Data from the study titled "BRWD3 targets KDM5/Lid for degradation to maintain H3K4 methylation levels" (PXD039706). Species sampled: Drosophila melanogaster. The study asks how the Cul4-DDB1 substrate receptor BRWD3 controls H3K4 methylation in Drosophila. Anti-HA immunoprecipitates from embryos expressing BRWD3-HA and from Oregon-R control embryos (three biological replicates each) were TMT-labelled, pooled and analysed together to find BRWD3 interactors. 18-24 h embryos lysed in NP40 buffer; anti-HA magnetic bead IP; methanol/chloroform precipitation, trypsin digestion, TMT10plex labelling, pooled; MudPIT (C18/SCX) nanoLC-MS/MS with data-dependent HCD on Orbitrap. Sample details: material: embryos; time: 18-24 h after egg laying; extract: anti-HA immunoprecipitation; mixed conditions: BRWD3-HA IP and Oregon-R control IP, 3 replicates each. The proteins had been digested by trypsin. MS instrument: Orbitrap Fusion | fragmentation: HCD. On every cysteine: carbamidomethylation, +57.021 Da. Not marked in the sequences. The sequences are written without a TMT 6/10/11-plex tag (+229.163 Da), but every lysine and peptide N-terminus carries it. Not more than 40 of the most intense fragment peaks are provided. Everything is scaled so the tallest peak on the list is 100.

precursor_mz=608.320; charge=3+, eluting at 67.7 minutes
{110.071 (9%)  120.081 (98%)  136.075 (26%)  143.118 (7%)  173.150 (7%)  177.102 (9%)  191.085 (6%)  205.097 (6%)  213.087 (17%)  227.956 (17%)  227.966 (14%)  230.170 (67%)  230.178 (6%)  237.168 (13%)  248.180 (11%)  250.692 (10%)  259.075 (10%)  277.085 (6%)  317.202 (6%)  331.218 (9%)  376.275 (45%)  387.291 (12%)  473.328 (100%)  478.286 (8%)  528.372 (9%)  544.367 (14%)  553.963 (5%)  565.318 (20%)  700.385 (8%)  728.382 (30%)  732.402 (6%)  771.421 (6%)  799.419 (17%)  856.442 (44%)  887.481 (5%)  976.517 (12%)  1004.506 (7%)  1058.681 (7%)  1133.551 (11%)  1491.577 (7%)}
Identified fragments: {"y1": 376.275, "y2": 473.328, "y2(2+)": 237.168, "y3": 544.367, "b1": 331.218, "b2": 478.286, "b3": 565.318, "b4": 728.382, "b5": 799.419, "b6": 856.442, "a4": 700.385, "a5": 771.421, "int GF-28": 177.102, "int GF": 205.097, "int EM[+15.9949]-18": 259.075, "int EM[+15.9949]": 277.085, "Imm-F": 120.081, "Imm-Y": 136.075, "tag ion": 230.170}
ID: TFSYAGFEM[+15.9949]APK, 0.99
Mods: oxidation on M9 | Elemental formula: C79[13C]8H129N15[15N]2O23S | Intensity explained: 74% | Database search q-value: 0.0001 | Source protein: T-complex protein 1 subunit eta (CCT7, Q9VHL2) | Location: 218-229 | Precursor neutral mass: 1821.938 Da